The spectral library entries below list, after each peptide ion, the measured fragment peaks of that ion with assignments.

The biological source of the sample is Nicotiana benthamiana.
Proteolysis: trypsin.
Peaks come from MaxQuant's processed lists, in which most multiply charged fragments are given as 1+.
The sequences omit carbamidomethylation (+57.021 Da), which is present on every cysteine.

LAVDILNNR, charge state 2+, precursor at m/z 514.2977
102.055:4;
110.071:7;
120.081:25;
124.039:3;
129.102:14;
130.086:4;
136.076:8;
141.102:3;
143.118:11 (AV-CO internal);
147.113:8;
157.133:41 (a2);
169.097:3;
171.113:5 (AV internal);
173.128:4;
175.119:18 (y1);
183.149:7;
185.128:63 (b2);
185.165:13;
187.107:4 (VD-CO internal);
199.181:4 (IL-CO internal);
200.139:4;
201.123:4 (DI-CO internal);
205.064:7;
211.144:5;
213.160:4;
215.103:8 (VD internal);
227.175:4 (IL internal);
229.118:4 (DI internal);
231.113:4;
233.164:3;
235.118:3;
239.175:3;
242.150:3;
253.129:7;
271.176:3;
284.197:4 (b3);
286.139:5 (AVD internal);
288.203:14;
289.162:5 (y2);
299.171:3;
304.132:6;
328.186:4 (VDI internal);
342.203:3 (DIL internal);
399.224:13 (b4);
403.204:19 (y3);
413.238:3;
516.288:44 (y4);
531.287:3;
573.371:2;
612.277:5;
629.372:47 (y5);
678.357:3;
702.419:4;
720.391:5;
740.392:12;
744.399:100 (y6);
770.435:4;
817.443:48;
843.467:76 (y7);
914.496:13;
914.504:30 (y8);
930.524:3;
949.461:4;
1027.595:28 (parent)
Est. probability: 99%

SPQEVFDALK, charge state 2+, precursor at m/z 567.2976
101.071:41 (imm(Q));
102.055:14 (imm(E));
110.071:13;
120.081:49 (imm(F));
129.102:36 (y1-H2O);
130.086:18 (y1-NH3);
136.075:29;
147.113:50 (y1);
157.097:56 (a2);
157.133:8 (AL-CO internal);
167.081:8 (b2-H2O);
173.128:7;
175.119:21;
183.149:9;
185.092:37 (b2);
185.128:8 (AL internal);
185.165:9;
187.107:27;
193.097:8;
199.180:32;
201.123:25 (EV-CO internal);
207.112:7;
211.144:7;
215.103:8;
215.139:8;
226.118:23 (PQ internal);
227.175:15;
229.118:11 (EV internal);
246.123:7;
260.197:13 (y2);
272.123:13;
313.152:8 (b3);
331.233:20 (y3);
343.161:10;
355.162:8 (PQE internal);
440.278:7;
442.192:13 (b4);
446.262:12 (y4);
466.250:21 (y8-H2O²⁺);
466.563:8;
466.745:8;
494.234:8;
562.248:8;
593.322:35;
664.373:7;
692.390:46 (y6);
698.385:7;
720.402:14;
791.441:12;
792.435:15;
803.428:8 (y7-H2O);
821.439:72 (y7);
860.470:8;
904.484:10;
905.516:9;
919.500:29;
922.473:11;
932.471:30 (y8-NH3);
949.497:51 (y8);
1029.524:20 (y9-NH3);
1035.542:8;
1046.550:100 (y9);
1114.580:23;
1473.791:12
Est. probability: 99%

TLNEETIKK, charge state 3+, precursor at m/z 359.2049
101.071:10;
102.055:18 (imm(E));
110.071:8;
126.055:6;
128.107:15;
129.102:44 (y1-H2O);
130.086:15 (y1-NH3);
136.076:37;
143.118:12;
144.065:5;
147.113:54 (y1);
169.133:7;
173.128:40;
175.119:32;
183.113:6;
185.165:11;
187.144:92 (a2);
194.103:8;
197.128:6 (b2-H2O);
201.087:5;
201.123:25;
213.160:8;
215.139:12 (b2);
216.098:8;
235.612:5;
236.114:6;
237.087:8;
244.092:7;
258.181:25 (y2-NH3);
259.654:5;
260.197:10;
275.208:10 (y2);
304.161:11;
322.155:5;
332.177:5;
341.017:20;
341.217:7;
357.225:8;
365.210:6 (y6-H2O²⁺);
387.199:27;
403.228:7;
405.216:17;
417.243:16;
421.223:14;
454.302:22;
489.339:8 (y4);
500.284:6;
503.282:7;
507.256:6;
516.315:6;
518.300:66;
523.299:5;
528.277:28;
555.349:34;
618.383:15 (y5);
619.347:100;
629.331:8;
717.403:28;
747.424:13 (y6);
757.407:9;
844.439:13 (y7-NH3);
861.466:33 (y7);
974.552:8 (y8);
1074.182:5
Est. probability: 99%